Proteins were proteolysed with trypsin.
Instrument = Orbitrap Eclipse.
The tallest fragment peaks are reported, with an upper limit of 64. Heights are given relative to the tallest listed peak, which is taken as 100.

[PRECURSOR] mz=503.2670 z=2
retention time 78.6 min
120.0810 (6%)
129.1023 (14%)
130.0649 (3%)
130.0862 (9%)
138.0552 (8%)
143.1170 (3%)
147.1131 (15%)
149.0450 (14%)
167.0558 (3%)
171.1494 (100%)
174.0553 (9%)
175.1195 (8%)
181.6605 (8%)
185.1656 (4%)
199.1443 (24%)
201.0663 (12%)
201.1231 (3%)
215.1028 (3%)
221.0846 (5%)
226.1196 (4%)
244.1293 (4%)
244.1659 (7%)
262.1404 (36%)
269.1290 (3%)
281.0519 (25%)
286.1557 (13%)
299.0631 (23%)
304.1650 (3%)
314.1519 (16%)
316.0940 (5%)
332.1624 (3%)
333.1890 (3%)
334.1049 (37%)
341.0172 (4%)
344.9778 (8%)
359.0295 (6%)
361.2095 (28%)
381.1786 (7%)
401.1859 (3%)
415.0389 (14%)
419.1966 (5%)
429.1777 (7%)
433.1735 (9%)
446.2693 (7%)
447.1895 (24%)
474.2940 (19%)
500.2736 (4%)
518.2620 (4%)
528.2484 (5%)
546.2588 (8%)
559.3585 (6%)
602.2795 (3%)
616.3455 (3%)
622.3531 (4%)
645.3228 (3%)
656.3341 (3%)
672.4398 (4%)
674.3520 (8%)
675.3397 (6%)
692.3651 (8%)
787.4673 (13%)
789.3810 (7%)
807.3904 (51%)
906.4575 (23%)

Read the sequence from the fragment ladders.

The precursor m/z of 503.2670 at charge 2+ translates to a neutral mass of 1004.519 Da.

y ladder from the C-terminus, baseline water + proton = 19.018:
y1 147.1131: +128.0953 = K
y2 262.1404: +115.0273 = D
y3 361.2095: +99.0691 = V
y4 474.2940: +113.0845 = L/I
y? 692.3651: +218.0711 = a gap, perhaps A + M(+15.99), or M + S
y? 807.3904: +115.0253 = D
y? 906.4575: +99.0671 = V
How far from the last y ion to MH+? 99.07 = V

b-ion ladder, read starting at the N-terminus, from a single proton (1.007):
b2 199.1443: +198.1370 = possibly V + V
b? 645.3228: +446.1785 = an unread stretch
How far from the last b ion to MH+ minus water? 342.19 = a gap, perhaps R + W

Combined: VVD[218.0711]LVDK. These steps give only the mass of each gap. Each L may be isoleucine.

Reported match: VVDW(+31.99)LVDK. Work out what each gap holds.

The gap of 218.0711 is W(+31.99), calculated 218.069.
Peptide mass: 1004.518 Da (calculated).

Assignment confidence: 90%
Fragment assignments: 147.1131 is y1 +K, 262.1404 is y2 +D, 361.2095 is y3 +V, 474.2940 is y4 +L, 692.3651 is y5 +W(+31.99), 807.3904 is y6 +D, 906.4575 is y7 +V, 199.1443 is b2 +VV, 645.3228 is b5 +DW(+31.99)L, 129.1023 is y1-H2O, 130.0862 is y1-NH3, 244.1293 is y2-H2O, 674.3520 is y5-H2O, 675.3397 is y5-NH3, 789.3810 is y6-H2O, 171.1494 is a2, 215.1028 is int. VD, 304.1650 is int. W(+31.99)L-CO, 332.1624 is int. W(+31.99)L, 334.1049 is int. DW(+31.99), 433.1735 is int. VDW(+31.99), 447.1895 is int. DW(+31.99)L, 546.2588 is int. VDW(+31.99)L